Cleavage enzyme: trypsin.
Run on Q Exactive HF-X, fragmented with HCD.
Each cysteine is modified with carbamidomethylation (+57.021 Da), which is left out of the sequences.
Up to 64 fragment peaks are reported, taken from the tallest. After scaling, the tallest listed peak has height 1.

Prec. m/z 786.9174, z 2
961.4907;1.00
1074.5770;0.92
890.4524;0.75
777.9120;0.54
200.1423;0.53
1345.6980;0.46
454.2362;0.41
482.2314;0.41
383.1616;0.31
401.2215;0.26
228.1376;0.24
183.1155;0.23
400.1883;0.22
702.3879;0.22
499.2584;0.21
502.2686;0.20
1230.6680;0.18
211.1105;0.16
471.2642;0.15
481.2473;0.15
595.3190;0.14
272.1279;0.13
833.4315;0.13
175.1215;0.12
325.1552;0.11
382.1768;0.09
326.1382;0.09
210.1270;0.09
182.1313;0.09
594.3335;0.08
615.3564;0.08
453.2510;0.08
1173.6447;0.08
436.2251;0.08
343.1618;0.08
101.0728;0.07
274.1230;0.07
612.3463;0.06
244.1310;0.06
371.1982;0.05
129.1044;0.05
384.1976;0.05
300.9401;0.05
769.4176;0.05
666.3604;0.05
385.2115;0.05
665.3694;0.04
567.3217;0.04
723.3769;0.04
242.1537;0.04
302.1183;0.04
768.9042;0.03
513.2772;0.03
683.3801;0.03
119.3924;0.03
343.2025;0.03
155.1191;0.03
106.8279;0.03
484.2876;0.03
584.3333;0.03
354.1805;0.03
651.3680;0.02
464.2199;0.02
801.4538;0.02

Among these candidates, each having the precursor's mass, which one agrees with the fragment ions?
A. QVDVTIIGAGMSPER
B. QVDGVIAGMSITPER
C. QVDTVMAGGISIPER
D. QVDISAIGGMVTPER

Option B, QVDGVIAGMSITPER. Match counts for b and y ions: 6 for A, 19 for B, 6 for C and 7 for D.

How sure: near certain, 99%
Matched peaks:
y9: 961.4907
y10: 1074.5770
y8: 890.4524
precursor-H2O 2+: 777.9120
a2: 200.1423
y13: 1345.6980
b5-NH3: 482.2314
b4-NH3: 383.1616
y3: 401.2215
b2: 228.1376
b4: 400.1883
y6: 702.3879
b5: 499.2584
y4: 502.2686
y12: 1230.6680
b2-NH3: 211.1105
a5: 471.2642
y9 2+: 481.2473
b6-NH3: 595.3190
int. VDG: 272.1279
y7: 833.4315
y1: 175.1215
b3-H2O: 325.1552
b4-H2O: 382.1768
b3-NH3: 326.1382
b2-H2O: 210.1270
b6-H2O: 594.3335
y5: 615.3564
y11: 1173.6447
b3: 343.1618
a1: 101.0728
b6: 612.3463
int. VDGV: 371.1982
y3-NH3: 384.1976
b7-NH3: 666.3604
int. DGVI: 385.2115
b7-H2O: 665.3694
b8-NH3: 723.3769
int. IAG: 242.1537
b7: 683.3801